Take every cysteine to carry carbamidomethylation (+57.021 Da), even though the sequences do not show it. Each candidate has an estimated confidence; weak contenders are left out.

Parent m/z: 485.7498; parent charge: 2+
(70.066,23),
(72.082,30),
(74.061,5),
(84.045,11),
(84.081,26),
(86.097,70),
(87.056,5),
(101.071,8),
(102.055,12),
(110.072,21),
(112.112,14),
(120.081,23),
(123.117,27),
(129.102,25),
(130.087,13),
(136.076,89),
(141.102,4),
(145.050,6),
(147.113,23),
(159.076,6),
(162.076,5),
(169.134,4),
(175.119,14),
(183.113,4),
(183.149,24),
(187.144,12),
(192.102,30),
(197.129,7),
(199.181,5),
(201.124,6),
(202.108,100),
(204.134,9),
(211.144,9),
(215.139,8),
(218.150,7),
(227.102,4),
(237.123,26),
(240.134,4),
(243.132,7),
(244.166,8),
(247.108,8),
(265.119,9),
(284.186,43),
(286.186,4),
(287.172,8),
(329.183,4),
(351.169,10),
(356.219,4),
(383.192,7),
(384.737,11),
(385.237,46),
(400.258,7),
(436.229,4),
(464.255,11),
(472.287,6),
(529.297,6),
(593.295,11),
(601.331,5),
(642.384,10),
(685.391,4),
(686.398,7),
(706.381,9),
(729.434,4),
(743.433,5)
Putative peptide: YTIELM[+15.9949]GK
How sure: confident
Formula: C43H71N9O14S | Intensity explained: 42% | Organism: Caenorhabditis elegans | Order taken from the database: Y1-T2
Peak identities: Imm-T = 74.061 | Imm-E-H2O = 84.045 | Imm-K-NH3 = 84.081 | Imm-L/I = 86.097 | Imm-E = 102.055 | y1-H2O = 129.102 | y1-NH3 = 130.087 | Imm-Y = 136.076 | y1 = 147.113 | y2 = 204.134 | a2 = 237.123 | b2-H2O = 247.108 | b2 = 265.119 | y3-CH4SO = 287.172 | y3 = 351.169 | IEL internal = 356.219 | y4-CH4SO = 400.258 | y4 = 464.255 | y5-CH4SO = 529.297 | y5 = 593.295 | y6-CH4SO = 642.384 | y6 = 706.381 | y7-CH4SO = 743.433

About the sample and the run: Species in the dataset: Caenorhabditis elegans and Homo sapiens. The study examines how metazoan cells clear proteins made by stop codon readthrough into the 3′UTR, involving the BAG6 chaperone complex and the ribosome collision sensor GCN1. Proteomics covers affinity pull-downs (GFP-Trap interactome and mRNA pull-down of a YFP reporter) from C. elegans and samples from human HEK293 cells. The protein sample was treated with trypsin for digestion. The measurements used Q Exactive HF as the mass spectrometer and HCD for fragmentation.